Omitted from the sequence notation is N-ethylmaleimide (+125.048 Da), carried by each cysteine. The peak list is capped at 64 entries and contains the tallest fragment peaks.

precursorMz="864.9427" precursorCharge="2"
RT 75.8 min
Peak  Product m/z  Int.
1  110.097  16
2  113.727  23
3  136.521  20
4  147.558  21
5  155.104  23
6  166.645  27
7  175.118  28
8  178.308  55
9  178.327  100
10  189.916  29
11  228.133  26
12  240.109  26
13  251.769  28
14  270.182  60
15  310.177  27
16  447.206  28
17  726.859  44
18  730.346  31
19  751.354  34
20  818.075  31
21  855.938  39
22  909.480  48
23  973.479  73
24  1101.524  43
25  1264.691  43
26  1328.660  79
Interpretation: GVLMGGIQGM[Oxidation]FLAQYK
Probability: 90%
Next best: none
Mods: oxidation on M10
Monoisotopic mass: 1727.8739 Da
Mass error: -1.8 ppm
Cleavages seen: 5 of 15
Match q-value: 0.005
Precursor neutral mass: 1727.871 Da
Residues whose order the peaks leave open: G1-L3, G5-I7, G9-Q14, Y15-K16
Assignments:
228.133: internal GGI
270.182: b3
310.177: y2
730.346: y13++
855.938: p-H2O++
909.480: y8-CH4SO
973.479: y8
1101.524: y9
1328.660: y12

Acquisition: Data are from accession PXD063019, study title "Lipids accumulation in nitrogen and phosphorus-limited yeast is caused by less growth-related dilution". The study covers Yarrowia lipolytica and Rhodotorula toruloides. Sample conditions: strain: IFO0880; material: cells; method: label-free data-dependent acquisition, Orbitrap Fusion Lumos. The protease here was trypsin. The method of fragmentation was HCD.